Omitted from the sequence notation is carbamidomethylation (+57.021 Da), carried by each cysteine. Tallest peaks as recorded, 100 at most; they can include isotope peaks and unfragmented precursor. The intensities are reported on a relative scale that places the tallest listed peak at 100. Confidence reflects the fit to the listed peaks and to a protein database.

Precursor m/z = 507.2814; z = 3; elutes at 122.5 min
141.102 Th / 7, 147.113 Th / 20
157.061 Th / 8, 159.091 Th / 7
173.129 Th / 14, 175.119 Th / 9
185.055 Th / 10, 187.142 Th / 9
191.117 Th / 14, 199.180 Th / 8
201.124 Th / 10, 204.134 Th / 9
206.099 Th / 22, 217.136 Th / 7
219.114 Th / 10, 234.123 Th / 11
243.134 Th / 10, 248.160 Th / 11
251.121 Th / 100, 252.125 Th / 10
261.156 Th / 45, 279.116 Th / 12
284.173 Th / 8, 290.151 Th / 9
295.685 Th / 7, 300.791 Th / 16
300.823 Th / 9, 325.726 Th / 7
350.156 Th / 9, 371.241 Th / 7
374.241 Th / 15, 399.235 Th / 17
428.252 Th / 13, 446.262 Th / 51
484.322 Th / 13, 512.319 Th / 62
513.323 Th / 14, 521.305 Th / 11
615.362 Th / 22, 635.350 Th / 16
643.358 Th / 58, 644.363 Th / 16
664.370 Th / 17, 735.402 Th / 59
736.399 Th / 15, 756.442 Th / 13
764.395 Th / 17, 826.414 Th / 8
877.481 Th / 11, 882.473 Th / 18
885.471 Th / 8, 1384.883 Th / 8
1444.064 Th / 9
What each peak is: [(147.113, "y1"), (204.134, "y2"), (261.156, "y3"), (374.241, "y4"), (521.305, "y5"), (635.350, "y6"), (764.395, "y7"), (877.481, "y8"), (399.235, "b3"), (512.319, "b4"), (643.358, "b5"), (756.442, "b6"), (191.117, "b3-H2O++"), (371.241, "a3"), (484.322, "a4"), (615.362, "a5"), (513.323, "b4 iso1"), (644.363, "b5 iso1")]
Proposed peptide: RELLMLENFIGGK - very high, 99%
Elemental formula: C68H114N18O19S
Precursor error: -0.3 ppm
Backbone bonds with an ion: 10 of 12
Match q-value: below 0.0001
Neutral mass: 1518.822 Da
Residues whose order the peaks leave open: R1-L3
Likely interfering peptide: MFAAFPTTK [z=2] - y2 248.160, b2 279.116, b3 350.156, y4 446.262, y6 664.370, y7 735.402, y8 882.473

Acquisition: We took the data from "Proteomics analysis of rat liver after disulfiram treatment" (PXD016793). Sample source (organism): Rattus norvegicus. Conditions of this sample: strain: Sprague-Dawley; material: liver; treatment: disulfiram; dose: 100 mg/kg body weight; medium: standard diet; time: 12 weeks. enzyme=trypsin. Instrument = Q Exactive; fragmentation = HCD.